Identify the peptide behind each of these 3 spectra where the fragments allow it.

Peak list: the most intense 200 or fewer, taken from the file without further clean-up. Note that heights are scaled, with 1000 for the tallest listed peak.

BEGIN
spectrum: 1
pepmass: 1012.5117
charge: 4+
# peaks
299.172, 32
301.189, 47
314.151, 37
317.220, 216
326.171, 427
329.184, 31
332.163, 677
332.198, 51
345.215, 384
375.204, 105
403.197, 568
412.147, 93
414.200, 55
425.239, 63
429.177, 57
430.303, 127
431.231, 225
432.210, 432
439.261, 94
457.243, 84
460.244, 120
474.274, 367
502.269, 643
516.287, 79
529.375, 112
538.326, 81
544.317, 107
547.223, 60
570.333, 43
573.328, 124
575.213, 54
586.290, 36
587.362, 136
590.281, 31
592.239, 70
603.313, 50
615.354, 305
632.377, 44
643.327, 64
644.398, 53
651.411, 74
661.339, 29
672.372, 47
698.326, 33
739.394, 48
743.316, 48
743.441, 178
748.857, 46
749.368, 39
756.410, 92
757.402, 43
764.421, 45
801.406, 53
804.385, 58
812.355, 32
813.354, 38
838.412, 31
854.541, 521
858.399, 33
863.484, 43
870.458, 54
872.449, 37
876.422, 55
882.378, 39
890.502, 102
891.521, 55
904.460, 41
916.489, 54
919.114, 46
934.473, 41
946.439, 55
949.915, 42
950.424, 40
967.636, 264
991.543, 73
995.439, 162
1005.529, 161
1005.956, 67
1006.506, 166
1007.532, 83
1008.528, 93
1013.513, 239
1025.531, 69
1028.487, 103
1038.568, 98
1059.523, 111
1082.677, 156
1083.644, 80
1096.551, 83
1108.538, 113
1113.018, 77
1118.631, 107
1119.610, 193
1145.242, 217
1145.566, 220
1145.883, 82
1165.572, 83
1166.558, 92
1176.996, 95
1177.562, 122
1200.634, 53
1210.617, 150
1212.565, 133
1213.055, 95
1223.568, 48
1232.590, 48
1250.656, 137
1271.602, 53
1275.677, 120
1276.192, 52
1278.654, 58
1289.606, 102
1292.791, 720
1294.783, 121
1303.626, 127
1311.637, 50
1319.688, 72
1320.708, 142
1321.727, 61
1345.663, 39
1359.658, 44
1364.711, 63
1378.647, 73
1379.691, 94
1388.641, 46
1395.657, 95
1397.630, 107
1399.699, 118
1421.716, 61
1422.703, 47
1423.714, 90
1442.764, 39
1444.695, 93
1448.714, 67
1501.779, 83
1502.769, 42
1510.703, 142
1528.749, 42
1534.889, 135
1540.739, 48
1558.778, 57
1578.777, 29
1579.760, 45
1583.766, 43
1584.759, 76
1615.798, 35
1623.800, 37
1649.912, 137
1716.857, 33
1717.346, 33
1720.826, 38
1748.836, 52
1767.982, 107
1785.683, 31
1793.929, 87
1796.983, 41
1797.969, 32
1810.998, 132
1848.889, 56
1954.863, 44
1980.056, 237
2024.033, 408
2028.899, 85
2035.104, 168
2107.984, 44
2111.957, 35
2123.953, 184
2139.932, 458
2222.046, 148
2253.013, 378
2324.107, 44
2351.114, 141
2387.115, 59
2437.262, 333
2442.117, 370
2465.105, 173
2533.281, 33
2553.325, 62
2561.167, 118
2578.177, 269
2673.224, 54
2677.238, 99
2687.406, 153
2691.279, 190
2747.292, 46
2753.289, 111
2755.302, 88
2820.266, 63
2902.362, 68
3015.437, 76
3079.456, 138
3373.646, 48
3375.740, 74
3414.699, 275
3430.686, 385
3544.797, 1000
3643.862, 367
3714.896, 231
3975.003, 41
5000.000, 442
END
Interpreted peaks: 314.151 [b3-H2O], 317.220 [y3], 326.171 [int PID], 332.163 [b3], 375.204 [a4], 403.197 [b4], 425.239 [int PLDV], 430.303 [y4], 431.231 [int PYAV], 439.261 [int PIDL], 474.274 [a5], 502.269 [b5], 529.375 [y5], 538.326 [int PLDVL], 544.317 [int PYAVI], 587.362 [a6], 615.354 [b6], 644.398 [y6], 651.411 [int PLDVLL], 672.372 [b7], 801.406 [b8], 854.541 [y8], 872.449 [b9], 876.422 [b24^3+], 967.636 [y9], 1025.531 [y27^3+], 1210.617 [y22-NH3^2+], 1275.677 [y23^2+], 1292.791 [y12], 1528.749 [y27-H2O^2+], 1534.889 [y14], 1540.739 [b28^2+], 1579.760 [y28-NH3^2+], 1623.800 [y29^2+], 1649.912 [y15], 1716.857 [y31^2+], 1717.346 [y31^2+ isotope], 1796.983 [y16], 2024.033 [prec^2+], 2035.104 [y18], 2437.262 [y22], 2687.406 [y24], 2755.302 [b25], 3414.699 [y31-H2O]
Peptide call: APYAVIGEATEEQ[+0.9840]HLSLSDTHFDNQPIDLPLDVLLGK (70%); else APYAVIGEATEEQHLSLSDTHFDNQPIDLPLDVLLGK at M+1 (15%)
Either deamidation, or the instrument picked a heavier isotope.
Measured neutral mass: 4046.018 Da

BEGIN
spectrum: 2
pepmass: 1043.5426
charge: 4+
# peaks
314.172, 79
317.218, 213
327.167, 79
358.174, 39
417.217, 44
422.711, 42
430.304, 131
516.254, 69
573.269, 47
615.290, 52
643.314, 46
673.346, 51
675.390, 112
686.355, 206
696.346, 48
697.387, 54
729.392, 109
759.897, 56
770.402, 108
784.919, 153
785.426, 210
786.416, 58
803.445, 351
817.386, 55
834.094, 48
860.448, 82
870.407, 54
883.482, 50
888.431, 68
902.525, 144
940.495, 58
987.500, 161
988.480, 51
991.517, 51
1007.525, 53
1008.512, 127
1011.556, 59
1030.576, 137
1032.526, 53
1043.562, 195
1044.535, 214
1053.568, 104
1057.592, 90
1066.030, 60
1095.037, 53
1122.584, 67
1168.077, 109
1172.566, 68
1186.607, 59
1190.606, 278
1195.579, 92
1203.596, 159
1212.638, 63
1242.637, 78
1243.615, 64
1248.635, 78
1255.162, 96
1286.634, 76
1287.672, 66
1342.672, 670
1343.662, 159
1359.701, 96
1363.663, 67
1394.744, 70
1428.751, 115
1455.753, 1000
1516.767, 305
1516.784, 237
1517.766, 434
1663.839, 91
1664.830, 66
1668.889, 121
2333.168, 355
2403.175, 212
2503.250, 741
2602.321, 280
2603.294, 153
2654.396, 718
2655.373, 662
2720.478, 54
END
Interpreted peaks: 314.172 [b3], 317.218 [y3], 327.167 [int PSAA], 430.304 [y4], 516.254 [b5], 573.269 [b6], 675.390 [y6], 686.355 [b7], 784.919 [b15^2+], 785.426 [b15^2+ isotope], 786.416 [y7-NH3], 803.445 [y7], 902.525 [y8], 1011.556 [b20-H2O^2+], 1030.576 [y9], 1066.030 [y20^2+], 1172.566 [b11], 1190.606 [y10], 1243.615 [y24-NH3^2+], 1342.672 [b13], 1455.753 [b14], 1516.767 [y14], 1517.766 [y14 isotope], 1663.839 [y15], 1664.830 [y15 isotope], 2333.168 [y22], 2503.250 [y24], 2602.321 [y25], 2654.396 [b26]
Peptide call: ALEMAGIDKDQIGLIVVATTSATHAFPSAAC[+57.0215]QVQNMLGIK at M+1 (50%); else AIEMAGIDKDQIGLIVVATTSATHAFPSAAC[+57.0215]QVQNMLGIK at M+1 (50%)
The I/L forms fit the peaks equally well.
Measured neutral mass: 4170.141 Da (M+1 peak)

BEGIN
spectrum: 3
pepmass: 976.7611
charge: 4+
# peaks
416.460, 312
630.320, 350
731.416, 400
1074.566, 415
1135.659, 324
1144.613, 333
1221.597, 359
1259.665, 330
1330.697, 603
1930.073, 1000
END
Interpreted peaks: 630.320 [b12^2+], 731.416 [y6], 1074.566 [b10], 1259.665 [b12], 1330.697 [b13], 1930.073 [y18]
Peptide call: VAALRDEYGVNAAESAQEVAQVADIVFGAVKPNIM[+15.9949]IK at M+1 (40%); else VAALRDEYGVNAAESAQ[+0.9840]EVAQVADIVFGAVKPNIM[+15.9949]IK (10%); else VAALRDEYGVNAAESAQEVAQ[+0.9840]VADIVFGAVKPNIM[+15.9949]IK (5%); else none of these (45%)
Either deamidation, or the instrument picked a heavier isotope.
Measured neutral mass: 3903.015 Da (M+1 peak)

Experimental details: The sample material stems from Enterobacter cloacae. Proteolysis was carried out with trypsin. Instrument used: Q Exactive Plus. Processing: isotope clusters collapsed and converted to charge 1; other peaks left as measured.